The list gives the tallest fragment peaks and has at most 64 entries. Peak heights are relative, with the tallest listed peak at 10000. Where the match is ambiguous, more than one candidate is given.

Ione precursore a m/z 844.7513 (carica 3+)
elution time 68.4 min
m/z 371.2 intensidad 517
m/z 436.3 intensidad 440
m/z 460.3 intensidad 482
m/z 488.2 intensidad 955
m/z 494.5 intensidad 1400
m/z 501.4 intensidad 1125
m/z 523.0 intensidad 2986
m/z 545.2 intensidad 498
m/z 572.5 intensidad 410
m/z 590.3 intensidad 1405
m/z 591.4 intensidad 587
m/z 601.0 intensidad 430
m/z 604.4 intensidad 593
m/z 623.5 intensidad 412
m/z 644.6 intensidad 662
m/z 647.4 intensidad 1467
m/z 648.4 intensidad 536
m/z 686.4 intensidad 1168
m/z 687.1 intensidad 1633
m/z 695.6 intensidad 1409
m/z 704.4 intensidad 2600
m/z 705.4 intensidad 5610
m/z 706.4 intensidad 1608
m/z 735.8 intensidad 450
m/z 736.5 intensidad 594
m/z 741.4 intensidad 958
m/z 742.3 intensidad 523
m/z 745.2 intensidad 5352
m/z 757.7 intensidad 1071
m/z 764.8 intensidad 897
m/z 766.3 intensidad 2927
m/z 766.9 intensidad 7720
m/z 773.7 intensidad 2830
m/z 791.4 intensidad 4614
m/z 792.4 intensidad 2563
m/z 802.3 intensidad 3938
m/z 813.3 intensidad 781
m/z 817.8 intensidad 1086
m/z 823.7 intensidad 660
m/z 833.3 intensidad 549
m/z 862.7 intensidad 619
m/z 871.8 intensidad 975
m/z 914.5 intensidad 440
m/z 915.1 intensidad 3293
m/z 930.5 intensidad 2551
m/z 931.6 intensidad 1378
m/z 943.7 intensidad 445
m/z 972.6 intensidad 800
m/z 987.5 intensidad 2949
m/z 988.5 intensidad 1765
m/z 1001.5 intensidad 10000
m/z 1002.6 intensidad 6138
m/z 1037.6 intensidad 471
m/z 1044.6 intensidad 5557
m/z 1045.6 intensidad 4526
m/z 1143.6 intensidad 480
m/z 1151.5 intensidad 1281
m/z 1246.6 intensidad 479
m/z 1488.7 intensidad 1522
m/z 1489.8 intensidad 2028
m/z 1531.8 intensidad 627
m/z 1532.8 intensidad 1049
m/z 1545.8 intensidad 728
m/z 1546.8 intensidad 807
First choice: [+229.1629]-TGSETPQAPM[+15.9949]SGVGPVSGGPGGFGR (0.99)
Elemental formula: C104[13C]4H171N30[15N]O37S
Calculated monoisotopic mass: 2531.2277 Da
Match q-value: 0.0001
Protein match: Paraspeckle component 1 (PSPC1, Q8WXF1)
Location: 483-507
Observed mass: 2531.232 Da
Residues whose order the peaks leave open: T1-E4, P6-Q7, P9-M10, P15-V16, P20-G21, G22-F23, G24-R25
Assigned peaks: y4 (436.3), y11 2+ (494.5), b8 2+ (501.4), y12 2+ (523.0), y13 2+ (572.5), y6 (590.3), y6 iso1 (591.4), y14 2+ (601.0), b4 (604.4), y15 2+ (644.6), y7 (647.4), y7 iso1 (648.4), y8-H2O or b12-H2O 2+ (686.4), b12 2+ (695.6), y8 (704.4), b5 (705.4), b5 iso1 (706.4), b13 2+ (745.2), y17 2+ (766.3), b14 2+ (773.7), y9 (791.4), y9 iso1 (792.4), y18 2+ or b6 (802.3), b16-H2O 2+ (862.7), b16 2+ (871.8), y20 2+ (914.5), b17 2+ (915.1), b7 (930.5), b7 iso1 (931.6), b18 2+ (943.7), y11 (987.5), y11 iso1 (988.5), b8 (1001.5), b8 iso1 (1002.6), y12 (1044.6), y12 iso1 (1045.6), y13 (1143.6), b23 2+ (1151.5), b13 (1488.7), y17 (1531.8), b14 (1545.8), b14 iso1 (1546.8)

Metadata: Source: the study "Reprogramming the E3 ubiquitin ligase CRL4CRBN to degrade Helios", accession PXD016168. The sample is from Homo sapiens. The sample: run type: fraction series; strain: Jurkat; material: cells; health: T-cell acute lymphoblastic leukemia cell line; time: 4 hours; tmt channels: vehicle (DMSO) x3, ALV1 1 µM, ALV2 1 µM; fraction: 10. Digestion of the proteins employed trypsin. These are CID spectra acquired on Orbitrap Fusion Lumos. Low-resolution MS/MS; allow 0.5 m/z on fragment masses.